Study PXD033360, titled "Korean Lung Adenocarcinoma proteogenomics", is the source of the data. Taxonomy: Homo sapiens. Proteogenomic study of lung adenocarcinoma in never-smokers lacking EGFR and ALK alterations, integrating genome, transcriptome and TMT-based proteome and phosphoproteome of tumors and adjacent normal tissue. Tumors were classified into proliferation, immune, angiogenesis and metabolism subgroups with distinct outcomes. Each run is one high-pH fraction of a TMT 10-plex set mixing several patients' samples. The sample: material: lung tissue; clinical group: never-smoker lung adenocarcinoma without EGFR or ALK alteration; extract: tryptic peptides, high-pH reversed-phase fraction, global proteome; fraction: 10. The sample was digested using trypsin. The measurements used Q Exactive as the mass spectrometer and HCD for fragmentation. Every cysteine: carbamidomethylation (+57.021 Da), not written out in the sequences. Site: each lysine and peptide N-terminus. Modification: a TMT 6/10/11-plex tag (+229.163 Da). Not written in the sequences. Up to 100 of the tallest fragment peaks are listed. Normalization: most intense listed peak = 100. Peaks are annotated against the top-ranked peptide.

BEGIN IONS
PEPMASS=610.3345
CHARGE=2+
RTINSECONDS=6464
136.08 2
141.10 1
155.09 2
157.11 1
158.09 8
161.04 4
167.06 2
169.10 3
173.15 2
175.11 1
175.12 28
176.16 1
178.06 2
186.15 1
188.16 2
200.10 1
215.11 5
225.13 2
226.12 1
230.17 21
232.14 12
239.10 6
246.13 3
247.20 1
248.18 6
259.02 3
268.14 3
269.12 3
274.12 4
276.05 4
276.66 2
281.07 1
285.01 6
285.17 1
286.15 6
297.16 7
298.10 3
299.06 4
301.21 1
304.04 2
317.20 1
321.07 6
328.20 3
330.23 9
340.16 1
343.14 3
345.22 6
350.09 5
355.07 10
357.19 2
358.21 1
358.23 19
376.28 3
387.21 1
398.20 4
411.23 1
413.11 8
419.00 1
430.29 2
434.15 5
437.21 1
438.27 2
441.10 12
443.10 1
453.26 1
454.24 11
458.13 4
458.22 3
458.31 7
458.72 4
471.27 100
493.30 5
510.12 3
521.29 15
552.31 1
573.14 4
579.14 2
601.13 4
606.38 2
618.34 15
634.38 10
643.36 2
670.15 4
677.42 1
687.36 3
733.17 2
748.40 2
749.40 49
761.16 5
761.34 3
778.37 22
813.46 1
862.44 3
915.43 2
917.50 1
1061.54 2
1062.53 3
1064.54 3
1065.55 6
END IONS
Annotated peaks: y1 +R = 175.12, y4 +PAQ = 471.27, y7 +YLD = 862.44, b1 +Q = 358.23, b2 +Y = 521.29, b3 +L = 634.38, b4 +D = 749.40, b6 +PA = 917.50, y1-H2O = 157.11, y1-NH3 = 158.09, y2-NH3 = 286.15, y3-NH3 = 357.19, y4-H2O = 453.26, y4-NH3 = 454.24, a1 = 330.23, a2 = 493.30, a3 = 606.38, int PA-CO = 141.10, int PA = 169.10, int AQ = 200.10, int PAQ = 297.16, imm(Y) = 136.08, cleaved tag = 230.17
Match: QYLDPAQR [99%]
Mods: only the fixed ones | Backbone bonds with an ion: 6 of 7 | Source protein: Methyltransferase-like 26 (METTL26, Q96S19) | Position in protein: 20-27 | Taxon: Homo sapiens | Measured neutral mass: 1218.654 Da